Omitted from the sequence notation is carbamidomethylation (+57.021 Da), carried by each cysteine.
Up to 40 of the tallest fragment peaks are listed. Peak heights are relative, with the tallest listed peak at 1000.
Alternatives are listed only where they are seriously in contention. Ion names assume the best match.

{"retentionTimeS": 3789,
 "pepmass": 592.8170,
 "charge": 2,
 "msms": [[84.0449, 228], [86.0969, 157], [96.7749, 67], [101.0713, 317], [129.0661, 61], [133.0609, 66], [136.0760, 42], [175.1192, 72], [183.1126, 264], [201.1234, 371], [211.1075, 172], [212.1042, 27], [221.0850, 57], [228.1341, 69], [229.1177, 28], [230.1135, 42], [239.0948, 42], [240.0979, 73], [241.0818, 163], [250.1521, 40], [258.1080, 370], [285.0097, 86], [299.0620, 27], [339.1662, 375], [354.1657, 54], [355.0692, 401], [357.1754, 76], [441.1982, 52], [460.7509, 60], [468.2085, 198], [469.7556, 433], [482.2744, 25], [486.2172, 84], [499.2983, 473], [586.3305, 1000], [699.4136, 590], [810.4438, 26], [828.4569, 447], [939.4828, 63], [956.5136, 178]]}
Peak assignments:
| m/z | ion |
|---|---|
| 175.12 | y1 +R |
| 499.30 | y4 +PNL |
| 586.33 | y5 +S |
| 699.41 | y6 +I |
| 828.46 | y7 +E |
| 956.51 | y8 +Q |
| 229.12 | b2 +EV |
| 357.18 | b3 +Q |
| 486.22 | b4 +E |
| 482.27 | y4-NH3 |
| 810.44 | y7-H2O |
| 939.48 | y8-NH3 |
| 469.76 | y8-H2O²⁺ |
| 211.11 | b2-H2O |
| 339.17 | b3-H2O |
| 468.21 | b4-H2O |
| 201.12 | a2 |
| 212.10 | internal-PN |
| 228.13 | internal-VQ |
| 230.11 | internal-QE-CO |
| 240.10 | internal-QE-H2O |
| 258.11 | internal-QE |
| 84.04 | E-H2O immonium |
| 86.10 | L/I immonium |
| 101.07 | Q immonium |
Potential peptides:
1) EVQEISPNLR 99%
Modified residues: none
Elemental formula: C50H85N15O18
Monoisotopic mass: 1183.6197 Da
Matched intensity: 80%
Cleavages seen: 6 of 9
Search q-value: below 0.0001
Source protein: UPF0325 protein YaeH (yaeH, P62769)
Taxon: Escherichia coli
Measured neutral mass: 1183.619 Da

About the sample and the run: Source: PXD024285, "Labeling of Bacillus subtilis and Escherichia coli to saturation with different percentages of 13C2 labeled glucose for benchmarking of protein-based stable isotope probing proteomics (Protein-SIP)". The study's record names Escherichia coli and Bacillus subtilis subsp. subtilis 6051-HGW. The sample: strain: K12; material: cells; medium: M9 minimal medium with glucose; treatment: glucose-2-13C labeling; dose: 0% 13C2 glucose (natural abundance). Digestion of the proteins employed trypsin. Acquisition: HCD on Q Exactive Plus.